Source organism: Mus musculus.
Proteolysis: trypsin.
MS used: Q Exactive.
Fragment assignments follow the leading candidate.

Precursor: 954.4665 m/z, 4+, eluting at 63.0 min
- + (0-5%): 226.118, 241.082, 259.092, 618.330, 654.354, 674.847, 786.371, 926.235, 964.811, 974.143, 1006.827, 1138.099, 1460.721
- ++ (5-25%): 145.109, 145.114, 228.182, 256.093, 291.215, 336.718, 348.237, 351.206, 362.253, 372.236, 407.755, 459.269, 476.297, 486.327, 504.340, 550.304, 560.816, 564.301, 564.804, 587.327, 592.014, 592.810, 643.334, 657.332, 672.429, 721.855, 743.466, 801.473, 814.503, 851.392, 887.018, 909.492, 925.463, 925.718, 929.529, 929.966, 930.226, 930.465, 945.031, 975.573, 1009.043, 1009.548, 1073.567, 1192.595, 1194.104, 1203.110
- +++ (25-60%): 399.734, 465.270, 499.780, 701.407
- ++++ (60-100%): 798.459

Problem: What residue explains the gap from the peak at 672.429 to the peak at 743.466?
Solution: The separation is 71.037, consistent with alanine (A) at residue mass 71.037.

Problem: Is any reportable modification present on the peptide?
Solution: Yes, it has an iTRAQ 4-plex tag on the N-terminus, an iTRAQ 4-plex tag on K2, phosphorylation on S8, an iTRAQ 4-plex tag on K19, an iTRAQ 4-plex tag on K21 and an iTRAQ 4-plex tag on K28.

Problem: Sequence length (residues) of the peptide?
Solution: Its length is 28 residues.

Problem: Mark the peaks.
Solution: 145.109 cleaved tag, 226.118 int(PQ), 241.082 int(EE-H2O), 259.092 int(EE), 291.215 y1, 336.718 b4^2, 348.237 y2, 351.206 y5^2, 372.236 b5^2, 399.734 y6^2, 407.755 b6^2, 459.269 y3-NH3, 465.270 b7^2, 476.297 y3, 486.327 b2-H2O, 499.780 b8-H3PO4^2, 504.340 b2, 564.301 b9-H3PO4^2, 564.804 b9-H3PO4^2 isotope, 587.327 y4-NH3, 592.810 b10-H3PO4^2, 657.332 b11-H3PO4^2, 672.429 b4, 701.407 y5, 721.855 b12-H3PO4^2, 743.466 b5, 786.371 b13-H3PO4^2, 798.459 y6, 814.503 b6, 887.018 y12^2, 909.492 y7-H2O, 929.529 b7, 929.966 precursor-H3PO4^4, 1009.043 y14^2, 1009.548 y14^2 isotope, 1073.567 y15^2, 1138.099 y16^2, 1194.104 y17-NH3^2

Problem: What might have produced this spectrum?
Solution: [+144.1021]-SK[+144.1021]PAAADS[+79.9663]EGEEEEEDTAK[+144.1021]EK[+144.1021]EPPQQGK[+144.1021]
Posterior probability: 99%
Lower-ranked matches: n/a

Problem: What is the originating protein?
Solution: ATP-binding cassette sub-family F member 1 (Abcf1, Q6P542), residues 187 to 214.

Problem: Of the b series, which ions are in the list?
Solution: b2, b4, b5, b6 and b7.